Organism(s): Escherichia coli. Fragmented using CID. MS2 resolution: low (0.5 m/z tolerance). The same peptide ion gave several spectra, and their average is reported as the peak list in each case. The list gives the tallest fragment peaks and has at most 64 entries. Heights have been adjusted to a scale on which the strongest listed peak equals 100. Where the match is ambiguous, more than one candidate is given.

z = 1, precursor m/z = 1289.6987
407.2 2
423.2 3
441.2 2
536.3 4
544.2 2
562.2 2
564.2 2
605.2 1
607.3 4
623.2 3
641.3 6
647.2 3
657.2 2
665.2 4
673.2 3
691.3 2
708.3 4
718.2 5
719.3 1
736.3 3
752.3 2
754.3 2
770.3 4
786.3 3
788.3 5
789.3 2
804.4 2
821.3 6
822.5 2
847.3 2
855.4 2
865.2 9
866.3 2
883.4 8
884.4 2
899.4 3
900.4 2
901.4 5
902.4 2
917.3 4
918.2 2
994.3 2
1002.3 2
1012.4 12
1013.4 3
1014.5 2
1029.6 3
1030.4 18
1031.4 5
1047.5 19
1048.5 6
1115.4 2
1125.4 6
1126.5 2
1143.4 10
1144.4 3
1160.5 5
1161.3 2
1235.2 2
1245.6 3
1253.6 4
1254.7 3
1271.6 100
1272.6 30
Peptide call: ELPELTAEFIK
Est. probability: 99%
Molecular formula: C60H96N12O19
Share of listed intensity explained: 56%
Bond coverage: 6 of 10
Source protein: Trigger factor (tig, P0A850)
Order not fixed by the main ion series: E1-L2, P3-L5, A7-E8
Assigned peaks: 607.3 (y5); 708.3 (y6); 736.3 (b7-H2O); 865.2 (b8-H2O); 866.3 (b8-H2O isotope); 883.4 (b8); 884.4 (b8 isotope); 1012.4 (b9-H2O); 1013.4 (b9-H2O isotope); 1030.4 (b9); 1031.4 (b9 isotope); 1047.5 (y9); 1048.5 (y9 isotope); 1143.4 (b10); 1144.4 (b10 isotope); 1271.6 (prec-H2O)